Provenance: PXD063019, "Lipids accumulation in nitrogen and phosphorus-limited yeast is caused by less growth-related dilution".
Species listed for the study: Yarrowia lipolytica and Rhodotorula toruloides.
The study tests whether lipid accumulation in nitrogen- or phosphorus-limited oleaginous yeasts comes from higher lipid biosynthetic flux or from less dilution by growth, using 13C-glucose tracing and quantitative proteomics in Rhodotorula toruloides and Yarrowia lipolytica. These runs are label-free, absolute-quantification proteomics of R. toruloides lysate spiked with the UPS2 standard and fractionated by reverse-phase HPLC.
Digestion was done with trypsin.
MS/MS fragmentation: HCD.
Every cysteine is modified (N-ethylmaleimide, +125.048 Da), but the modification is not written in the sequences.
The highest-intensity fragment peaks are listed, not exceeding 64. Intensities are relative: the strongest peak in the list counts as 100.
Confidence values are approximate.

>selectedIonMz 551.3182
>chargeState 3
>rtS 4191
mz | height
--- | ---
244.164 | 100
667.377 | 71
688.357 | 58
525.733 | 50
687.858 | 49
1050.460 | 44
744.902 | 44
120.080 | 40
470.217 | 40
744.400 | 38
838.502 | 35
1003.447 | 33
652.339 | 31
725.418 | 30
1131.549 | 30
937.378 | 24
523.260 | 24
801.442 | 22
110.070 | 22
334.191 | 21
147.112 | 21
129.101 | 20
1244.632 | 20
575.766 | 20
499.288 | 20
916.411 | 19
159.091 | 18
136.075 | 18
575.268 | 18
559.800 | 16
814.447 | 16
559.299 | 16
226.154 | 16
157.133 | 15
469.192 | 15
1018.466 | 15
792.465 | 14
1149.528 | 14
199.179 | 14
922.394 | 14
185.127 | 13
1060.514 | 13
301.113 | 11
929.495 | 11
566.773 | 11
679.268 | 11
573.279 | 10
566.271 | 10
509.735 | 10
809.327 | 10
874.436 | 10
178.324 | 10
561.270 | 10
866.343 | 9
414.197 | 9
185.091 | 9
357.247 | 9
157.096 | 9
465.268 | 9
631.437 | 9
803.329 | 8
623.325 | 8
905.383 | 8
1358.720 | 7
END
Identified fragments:
147.112 y1 +K
244.164 y2 +P
499.288 y5 +PAS
667.377 y7 +PA
334.191 y7++
814.447 y8 +F
725.418 b7
838.502 b8 +L
129.101 y1-H2O
226.154 y2-H2O
157.096 y3-H2O++
744.902 b15-NH3++
120.080 imm. F
Peptide: KDPVATLLFPAPASPK (90%)
Modifications: none
Chemical formula: C78H126N18O21
Precursor mass error: -1.0 ppm
Intensity explained: 32%
Bonds covered: 6 of 15
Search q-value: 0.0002
Precursor neutral mass: 1650.933 Da
Order not fixed by the main ion series: K1-L7, P10-A11, P12-S14